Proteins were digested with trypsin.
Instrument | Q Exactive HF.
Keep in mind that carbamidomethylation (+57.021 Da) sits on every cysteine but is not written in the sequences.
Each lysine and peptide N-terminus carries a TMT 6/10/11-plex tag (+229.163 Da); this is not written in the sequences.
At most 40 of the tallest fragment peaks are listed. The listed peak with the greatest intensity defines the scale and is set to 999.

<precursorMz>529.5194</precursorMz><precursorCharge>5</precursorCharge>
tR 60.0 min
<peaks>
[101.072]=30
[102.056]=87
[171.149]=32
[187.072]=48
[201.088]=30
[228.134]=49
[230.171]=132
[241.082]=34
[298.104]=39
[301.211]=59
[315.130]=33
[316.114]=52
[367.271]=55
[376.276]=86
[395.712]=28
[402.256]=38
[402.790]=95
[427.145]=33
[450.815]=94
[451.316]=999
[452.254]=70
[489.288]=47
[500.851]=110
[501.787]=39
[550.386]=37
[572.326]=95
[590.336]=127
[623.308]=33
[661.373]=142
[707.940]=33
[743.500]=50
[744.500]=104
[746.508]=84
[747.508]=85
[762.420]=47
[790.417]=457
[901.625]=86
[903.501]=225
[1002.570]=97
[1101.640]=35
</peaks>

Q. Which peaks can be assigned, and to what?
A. 376.276 -> y1 | 367.271 -> y2^2 | 402.790 -> y3^2 | 901.625 -> y4 | 451.316 -> y4^2 | 500.851 -> y5^2 | 550.386 -> y6^2 | 707.940 -> y9^2 | 301.211 -> b1 | 402.256 -> b2 | 489.288 -> b3 | 590.336 -> b4 | 661.373 -> b5 | 790.417 -> b6 | 903.501 -> b7 | 1002.570 -> b8 | 1101.640 -> b9 | 572.326 -> b4-H2O | 762.420 -> a6 | 187.072 -> internal GE | 201.088 -> internal AE | 228.134 -> internal VQ | 298.104 -> internal GEE-H2O | 315.130 -> internal QGE | 316.114 -> internal GEE | 101.072 -> Imm-Q | 102.056 -> Imm-E | 230.171 -> cleaved tag

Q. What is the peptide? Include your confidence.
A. ATSTAELVVQGEEVVPAKK (prob. 99%)

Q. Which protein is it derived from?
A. Titin (Ttn, A2ASS6), residues 185 to 203.

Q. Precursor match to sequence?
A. Since the calculated m/z is 529.5165, the error works out to +5.4 ppm.

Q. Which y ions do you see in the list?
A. y1, y2, y3, y4, y5, y6 and y9.